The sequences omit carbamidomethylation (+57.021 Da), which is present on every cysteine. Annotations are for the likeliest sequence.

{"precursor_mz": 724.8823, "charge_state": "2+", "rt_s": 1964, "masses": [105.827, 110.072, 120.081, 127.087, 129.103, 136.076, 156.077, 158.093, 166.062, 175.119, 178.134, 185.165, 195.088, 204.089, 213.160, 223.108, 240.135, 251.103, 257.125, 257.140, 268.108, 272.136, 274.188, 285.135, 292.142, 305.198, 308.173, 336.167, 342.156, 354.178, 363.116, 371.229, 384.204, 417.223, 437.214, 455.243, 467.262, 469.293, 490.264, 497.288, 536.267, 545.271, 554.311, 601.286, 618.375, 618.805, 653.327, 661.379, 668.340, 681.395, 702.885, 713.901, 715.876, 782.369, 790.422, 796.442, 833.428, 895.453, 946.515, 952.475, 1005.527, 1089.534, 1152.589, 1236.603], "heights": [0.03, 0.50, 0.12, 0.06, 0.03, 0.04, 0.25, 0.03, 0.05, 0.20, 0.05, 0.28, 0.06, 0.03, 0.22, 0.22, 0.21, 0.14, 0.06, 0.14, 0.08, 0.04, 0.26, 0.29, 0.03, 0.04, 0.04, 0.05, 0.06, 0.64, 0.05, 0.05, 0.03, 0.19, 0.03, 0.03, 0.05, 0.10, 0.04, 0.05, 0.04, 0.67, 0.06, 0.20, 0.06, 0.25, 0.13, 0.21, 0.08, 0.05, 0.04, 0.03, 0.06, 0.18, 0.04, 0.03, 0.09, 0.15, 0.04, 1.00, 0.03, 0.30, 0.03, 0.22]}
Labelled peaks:
- 175.12: y1+ +R
- 274.19: y2+ +V
- 490.26: y4+ +SE
- 653.33: y5+ +Y
- 782.37: y6+ +E
- 895.45: y7+ +L
- 952.48: y8+ +G
- 1089.53: y9+ +H
- 545.27: y9++
- 1236.60: y10+ +F
- 618.81: y10++
- 668.34: y11++ +V
- 213.16: b2+ +IV
- 497.29: b4+ +FH
- 554.31: b5+ +G
- 796.44: b7+ +LE
- 158.09: y1-NH3+
- 536.27: y9-H2O++
- 185.17: a2+
- 469.29: a4+
- 715.88: p-H2O++
- 195.09: int. HG
- 223.11: int. YS-CO
- 251.10: int. YS
- 257.14: int. FH-CO
- 285.14: int. FH
- 308.17: int. HGL
- 342.16: int. FHG
- 384.20: int. VFH
- 437.21: int. HGLE
- 455.24: int. FHGL
- 110.07: imm(H)
- 120.08: imm(F)
- 136.08: imm(Y)
Rank 1: IVFHGLEYSEVR
Certainty: 99%
Competing matches: none
PTMs: none
Molecular formula: C67H101N17O19
Mass error: +2.8 ppm
Share of listed intensity explained: 69%
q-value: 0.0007
Protein match: Polyribonucleotide nucleotidyltransferase (pnp, A0A0S4KMU0)
Organism: Candidatus Nitrospira
Measured neutral mass: 1447.750 Da
Order taken from the database: S9-E10

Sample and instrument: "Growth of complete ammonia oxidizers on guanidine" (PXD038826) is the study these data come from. Sampled organism(s): Candidatus Nitrospira inopinata. Digest: trypsin. Measured on Q Exactive HF (HCD).